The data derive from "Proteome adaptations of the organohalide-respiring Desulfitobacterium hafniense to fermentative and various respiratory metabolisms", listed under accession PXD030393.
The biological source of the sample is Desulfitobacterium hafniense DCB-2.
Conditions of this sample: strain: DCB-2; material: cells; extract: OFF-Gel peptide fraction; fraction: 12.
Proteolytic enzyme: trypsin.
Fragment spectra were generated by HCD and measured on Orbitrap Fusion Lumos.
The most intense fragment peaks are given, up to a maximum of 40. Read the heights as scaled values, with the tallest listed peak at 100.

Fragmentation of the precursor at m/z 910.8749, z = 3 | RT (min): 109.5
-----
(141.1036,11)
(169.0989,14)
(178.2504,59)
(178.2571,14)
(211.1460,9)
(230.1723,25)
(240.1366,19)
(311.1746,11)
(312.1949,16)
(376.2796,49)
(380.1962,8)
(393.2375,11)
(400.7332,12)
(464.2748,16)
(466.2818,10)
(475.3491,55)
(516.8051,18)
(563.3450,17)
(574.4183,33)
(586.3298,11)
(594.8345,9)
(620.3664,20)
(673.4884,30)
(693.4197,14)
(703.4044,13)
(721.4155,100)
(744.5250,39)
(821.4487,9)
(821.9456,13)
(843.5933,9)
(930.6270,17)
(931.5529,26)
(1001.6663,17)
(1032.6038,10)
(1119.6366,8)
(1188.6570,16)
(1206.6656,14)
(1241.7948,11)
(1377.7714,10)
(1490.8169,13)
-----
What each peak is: 376.2796: y1; 475.3491: y2; 574.4183: y3; 673.4884: y4; 744.5250: y5; 843.5933: y6; 930.6270: y7; 1001.6663: y8; 393.2375: b1; 464.2748: b2; 563.3450: b3; 620.3664: b4; 721.4155: b5; 931.5529: b7; 1032.6038: b8; 1119.6366: b9; 1206.6656: b10; 1490.8169: b13; 703.4044: b5-H2O; 1188.6570: b10-H2O; 693.4197: a5; 141.1036: internal PA-CO; 169.0989: internal PA; 211.1460: internal PL; 240.1366: internal PAA; 311.1746: internal PAAA; 312.1949: internal TPL; 230.1723: cleaved tag
Suggested sequence: [TMT6plex]-YAVGTPLTSSVANPAAASVAVVVK[TMT6plex] 99%
Mass error: +10.8 ppm
Backbone bonds with an ion: 18 of 23
From protein: Putative cell wall binding repeat 2-containing protein (Dhaf_4483, B8FWI6)
Position in protein: 996-1019